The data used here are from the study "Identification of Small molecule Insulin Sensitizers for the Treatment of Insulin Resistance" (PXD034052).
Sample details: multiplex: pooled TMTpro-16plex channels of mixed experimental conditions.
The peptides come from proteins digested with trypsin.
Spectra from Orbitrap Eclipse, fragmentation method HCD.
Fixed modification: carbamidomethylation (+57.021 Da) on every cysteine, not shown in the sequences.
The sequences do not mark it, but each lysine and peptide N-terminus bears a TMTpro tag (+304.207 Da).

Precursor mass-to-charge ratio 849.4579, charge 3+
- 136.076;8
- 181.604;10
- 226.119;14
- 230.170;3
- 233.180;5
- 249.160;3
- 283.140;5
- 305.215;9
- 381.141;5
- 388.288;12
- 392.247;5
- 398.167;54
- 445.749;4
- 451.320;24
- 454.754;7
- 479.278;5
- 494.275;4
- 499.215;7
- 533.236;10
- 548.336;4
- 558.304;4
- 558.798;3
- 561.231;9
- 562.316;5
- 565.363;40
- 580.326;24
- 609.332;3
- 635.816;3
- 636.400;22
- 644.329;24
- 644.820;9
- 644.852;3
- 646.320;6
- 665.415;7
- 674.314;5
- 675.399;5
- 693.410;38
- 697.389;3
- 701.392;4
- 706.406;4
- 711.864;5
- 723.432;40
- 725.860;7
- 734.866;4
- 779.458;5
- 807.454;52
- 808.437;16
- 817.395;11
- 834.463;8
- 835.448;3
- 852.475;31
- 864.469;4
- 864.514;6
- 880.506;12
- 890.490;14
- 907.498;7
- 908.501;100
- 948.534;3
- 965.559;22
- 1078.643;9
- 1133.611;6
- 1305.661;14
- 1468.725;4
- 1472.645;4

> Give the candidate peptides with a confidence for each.
1. SSTINTPQGDYLLESANK	confident, 99%

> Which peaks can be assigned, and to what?
- 908.501: b6
- 398.167: PQGD internal
- 807.454: b5
- 723.432: y4
- 565.363: y2
- 693.410: b4
- 852.475: y5
- 451.320: y1
- 580.326: b3
- 965.559: y6
- 636.400: y3
- 226.119: PQ internal
- 890.490: b6-H2O
- 1305.661: b10
- 880.506: a6
- 305.215: intact tag
- 1078.643: y7
- 561.231: PQGDY internal
- 136.076: imm. Y
- 834.463: y5-H2O
- 665.415: a4
- 1133.611: b8
- 675.399: b4-H2O
- 562.316: b3-H2O
- 779.458: a5
- 392.247: b1
- 479.278: b2
- 674.314: PQGDYL internal
- 283.140: PQG internal
- 1468.725: b11
- 548.336: y2-NH3
- 706.406: y4-NH3
- 835.448: y5-NH3
- 948.534: y6-NH3

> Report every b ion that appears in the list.
b1, b2, b3, b4, b5, b6, b8, b10 and b11.